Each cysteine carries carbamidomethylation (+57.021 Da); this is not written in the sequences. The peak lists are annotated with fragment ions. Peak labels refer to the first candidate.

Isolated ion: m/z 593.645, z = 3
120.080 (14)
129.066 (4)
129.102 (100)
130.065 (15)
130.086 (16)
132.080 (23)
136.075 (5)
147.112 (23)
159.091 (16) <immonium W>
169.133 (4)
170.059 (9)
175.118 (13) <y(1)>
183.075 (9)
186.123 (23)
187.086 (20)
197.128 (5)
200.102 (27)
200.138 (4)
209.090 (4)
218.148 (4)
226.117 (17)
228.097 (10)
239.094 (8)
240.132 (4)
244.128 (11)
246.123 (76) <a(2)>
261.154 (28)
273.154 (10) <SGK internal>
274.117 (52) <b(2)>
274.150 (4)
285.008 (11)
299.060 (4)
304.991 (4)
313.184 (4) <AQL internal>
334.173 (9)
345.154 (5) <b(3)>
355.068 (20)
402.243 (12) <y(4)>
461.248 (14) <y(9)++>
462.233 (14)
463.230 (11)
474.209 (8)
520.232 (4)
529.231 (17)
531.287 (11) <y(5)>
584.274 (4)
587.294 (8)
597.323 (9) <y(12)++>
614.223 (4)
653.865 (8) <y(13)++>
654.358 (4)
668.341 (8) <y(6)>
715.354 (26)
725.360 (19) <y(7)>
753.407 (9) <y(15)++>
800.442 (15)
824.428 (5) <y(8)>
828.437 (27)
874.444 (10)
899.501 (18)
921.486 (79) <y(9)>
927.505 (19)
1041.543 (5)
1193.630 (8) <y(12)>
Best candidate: SWAQLSGKPVGHEGGLR (prob. 0.99)
Elemental formula: C78H123N25O23
Share of listed intensity explained: 36%
Backbone bonds with an ion: 11 of 16
Taxon: Mus musculus
Order not fixed by the main ion series: S1-W2, S6-K8, G14-L16
Likely co-fragmented peptide: RGEMLQLVNK (2+, m/z 594.33): y(1) 147.11, y(2) 261.15, b(4) 474.21, b(5) 587.29, b(6) 715.35, b(7) 828.44, b(8) 927.51, b(9) 1041.54

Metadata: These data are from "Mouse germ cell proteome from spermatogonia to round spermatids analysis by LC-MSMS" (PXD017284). This one is from Mus musculus. The sample: material: male germ cells; fraction: fraction 4. The protease used was trypsin. MS2 spectra: HCD, acquired on Q Exactive HF.